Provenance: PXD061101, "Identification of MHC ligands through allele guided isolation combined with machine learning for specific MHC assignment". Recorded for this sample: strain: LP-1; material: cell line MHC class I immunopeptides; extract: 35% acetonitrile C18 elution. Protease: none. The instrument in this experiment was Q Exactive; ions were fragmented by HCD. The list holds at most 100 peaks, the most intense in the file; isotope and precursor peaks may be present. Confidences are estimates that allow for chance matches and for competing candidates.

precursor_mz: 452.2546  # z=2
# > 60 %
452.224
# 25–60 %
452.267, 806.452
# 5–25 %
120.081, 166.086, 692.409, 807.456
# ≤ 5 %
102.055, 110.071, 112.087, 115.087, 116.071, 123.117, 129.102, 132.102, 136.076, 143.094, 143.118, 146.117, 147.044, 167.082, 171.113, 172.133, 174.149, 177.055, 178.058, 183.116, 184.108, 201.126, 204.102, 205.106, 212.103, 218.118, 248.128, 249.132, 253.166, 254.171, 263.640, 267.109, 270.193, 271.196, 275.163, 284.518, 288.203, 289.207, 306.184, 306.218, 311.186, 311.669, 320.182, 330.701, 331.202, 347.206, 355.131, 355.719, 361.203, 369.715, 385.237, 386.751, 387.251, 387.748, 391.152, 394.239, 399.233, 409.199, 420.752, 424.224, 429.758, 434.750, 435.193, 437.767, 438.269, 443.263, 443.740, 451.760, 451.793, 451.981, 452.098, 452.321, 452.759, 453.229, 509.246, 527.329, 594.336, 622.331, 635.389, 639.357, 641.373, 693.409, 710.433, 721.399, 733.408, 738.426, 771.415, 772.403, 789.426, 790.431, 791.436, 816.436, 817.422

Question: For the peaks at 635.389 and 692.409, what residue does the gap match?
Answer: A gap of 57.020 fits glycine (G), residue mass 57.021.

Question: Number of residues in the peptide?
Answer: Length: 8 residues.

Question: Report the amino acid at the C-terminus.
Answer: Phenylalanine (F)

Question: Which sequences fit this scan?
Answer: {"PNGTRLVF": "99%"}

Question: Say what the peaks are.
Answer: 166.086 is y1, 635.389 is y5, 692.409 is y6, 806.452 is y7, 212.103 is b2, 263.640 is b5 2+, 639.357 is b6, 320.182 is b6 2+, 738.426 is b7, 369.715 is b7 2+, 789.426 is y7-NH3, 509.246 is b5-NH3, 622.331 is b6-NH3, 311.669 is b6-NH3 2+, 721.399 is b7-NH3, 361.203 is b7-NH3 2+, 184.108 is a2, 710.433 is a7, 443.740 is prec-NH3 2+, 270.193 is int(RL), 112.087 is immonium R-NH3, 120.081 is immonium F, 693.409 is y6 M+1, 807.456 is y7 M+1

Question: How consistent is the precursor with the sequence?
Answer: theoretical_mz=452.2560; error=-3.0 ppm.

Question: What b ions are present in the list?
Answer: b2, b5, b6 and b7.

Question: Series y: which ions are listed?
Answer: y1, y5, y6 and y7.

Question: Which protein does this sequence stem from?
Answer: WD repeat-containing protein 19 (WDR19, Q8NEZ3), residues 524 to 531.